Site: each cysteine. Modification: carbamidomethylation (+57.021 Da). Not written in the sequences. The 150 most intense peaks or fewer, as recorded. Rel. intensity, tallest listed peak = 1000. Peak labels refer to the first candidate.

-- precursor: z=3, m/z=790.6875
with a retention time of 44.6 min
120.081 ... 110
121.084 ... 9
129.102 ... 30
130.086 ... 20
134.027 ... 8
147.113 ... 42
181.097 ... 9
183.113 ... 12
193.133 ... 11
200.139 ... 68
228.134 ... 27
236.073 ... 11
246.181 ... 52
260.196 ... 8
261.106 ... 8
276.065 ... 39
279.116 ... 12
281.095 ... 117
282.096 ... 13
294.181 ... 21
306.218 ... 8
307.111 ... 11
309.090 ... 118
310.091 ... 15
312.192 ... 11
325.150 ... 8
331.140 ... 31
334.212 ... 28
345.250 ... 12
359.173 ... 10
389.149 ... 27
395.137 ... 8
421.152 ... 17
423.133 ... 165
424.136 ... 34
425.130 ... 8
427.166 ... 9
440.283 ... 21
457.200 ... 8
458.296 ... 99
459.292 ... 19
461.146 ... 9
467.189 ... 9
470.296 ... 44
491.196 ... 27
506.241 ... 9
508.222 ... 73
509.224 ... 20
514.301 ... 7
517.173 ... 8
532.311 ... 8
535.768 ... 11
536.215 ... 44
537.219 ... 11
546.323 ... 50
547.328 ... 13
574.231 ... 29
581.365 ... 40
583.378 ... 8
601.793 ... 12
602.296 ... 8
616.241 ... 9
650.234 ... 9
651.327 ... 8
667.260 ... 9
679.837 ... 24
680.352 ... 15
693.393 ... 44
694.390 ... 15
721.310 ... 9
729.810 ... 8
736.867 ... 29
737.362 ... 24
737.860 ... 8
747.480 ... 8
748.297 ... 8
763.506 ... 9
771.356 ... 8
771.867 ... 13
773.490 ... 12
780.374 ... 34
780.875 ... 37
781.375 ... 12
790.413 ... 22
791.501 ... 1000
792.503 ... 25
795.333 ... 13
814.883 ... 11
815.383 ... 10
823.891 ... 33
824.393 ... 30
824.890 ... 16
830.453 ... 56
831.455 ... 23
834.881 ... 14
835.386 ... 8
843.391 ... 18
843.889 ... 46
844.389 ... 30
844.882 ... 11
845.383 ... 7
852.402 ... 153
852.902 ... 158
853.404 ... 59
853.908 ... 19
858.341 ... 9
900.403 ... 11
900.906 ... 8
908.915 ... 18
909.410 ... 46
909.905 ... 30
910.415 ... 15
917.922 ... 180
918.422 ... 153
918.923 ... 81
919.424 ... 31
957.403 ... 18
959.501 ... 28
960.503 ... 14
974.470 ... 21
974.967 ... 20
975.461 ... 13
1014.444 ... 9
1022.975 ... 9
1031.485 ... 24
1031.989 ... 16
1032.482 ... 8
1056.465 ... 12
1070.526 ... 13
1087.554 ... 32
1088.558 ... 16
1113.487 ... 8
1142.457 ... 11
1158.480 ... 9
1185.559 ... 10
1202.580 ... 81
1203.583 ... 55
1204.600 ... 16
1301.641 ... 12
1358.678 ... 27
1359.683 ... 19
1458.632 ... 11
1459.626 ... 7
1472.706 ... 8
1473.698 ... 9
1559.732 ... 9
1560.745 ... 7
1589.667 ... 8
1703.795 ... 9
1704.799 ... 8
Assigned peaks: 147.113 -> y1; 246.181 -> y2; 345.250 -> y3; 459.292 -> y4; 546.323 -> y5; 693.393 -> y6; 830.453 -> y7; 959.501 -> y8; 1087.554 -> y9; 1202.580 -> y10; 601.793 -> y10^2; 1301.641 -> y11; 651.327 -> y11^2; 1358.678 -> y12; 679.837 -> y12^2; 1472.706 -> y13; 1559.732 -> y14; 780.374 -> y14^2; 823.891 -> y15^2; 1703.795 -> y16; 852.402 -> y16^2; 917.922 -> y17^2; 974.470 -> y18^2; 423.133 -> b3; 536.215 -> b4; 667.260 -> b5; 129.102 -> y1-H2O; 130.086 -> y1-NH3; 1070.526 -> y9-NH3; 535.768 -> y9-NH3^2; 1185.559 -> y10-NH3; 771.867 -> y14-NH3^2; 814.883 -> y15-H2O^2; 843.391 -> y16-H2O^2; 843.889 -> y16-NH3^2; 908.915 -> y17-H2O^2; 909.410 -> y17-NH3^2; 1022.975 -> y19-H2O^2; 650.234 -> b5-NH3; 395.137 -> a3; 508.222 -> a4; 276.065 -> internal CN(deam); 389.149 -> internal CN(deam)I; 120.081 -> imm(F); 121.084 -> imm(F) isotope; 424.136 -> b3 isotope; 509.224 -> a4 isotope; 537.219 -> b4 isotope; 547.328 -> y5 isotope; 602.296 -> y10^2 isotope; 694.390 -> y6 isotope; 780.875 -> y14^2 isotope; 781.375 -> y14^2 2nd isotope; 815.383 -> y15-H2O^2 isotope; 824.393 -> y15^2 isotope; 824.890 -> y15^2 2nd isotope; 831.455 -> y7 isotope; 844.389 -> y16-NH3^2 isotope; 852.902 -> y16^2 isotope; 853.404 -> y16^2 2nd isotope; 853.908 -> y16^2 3rd isotope; 909.905 -> y17-NH3^2 isotope; 910.415 -> y17-NH3^2 2nd isotope; 918.422 -> y17^2 isotope; 918.923 -> y17^2 2nd isotope; 919.424 -> y17^2 3rd isotope; 960.503 -> y8 isotope; 974.967 -> y18^2 isotope; 975.461 -> y18^2 2nd isotope; 1088.558 -> y9 isotope; 1203.583 -> y10 isotope; 1359.683 -> y12 isotope; 1473.698 -> y13 isotope; 1560.745 -> y14 isotope; 1704.799 -> y16 isotope
Top hit: FCN(deam)IMGSSNGVDQEHFSNVVK (firm, 99%)
Mods: deamidation on N3; Calculated mass: 2369.0416 Da; Matched intensity: 53%; Source protein: Tropomodulin-3 (TMOD3, Q9NYL9); Protein positions: 149-169; Organism: Homo sapiens; Neutral mass: 2369.041 Da; Stretches of unproven order: F1-N3

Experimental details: The sample is from Homo sapiens. The protease used was trypsin. Fragmentation was done with HCD.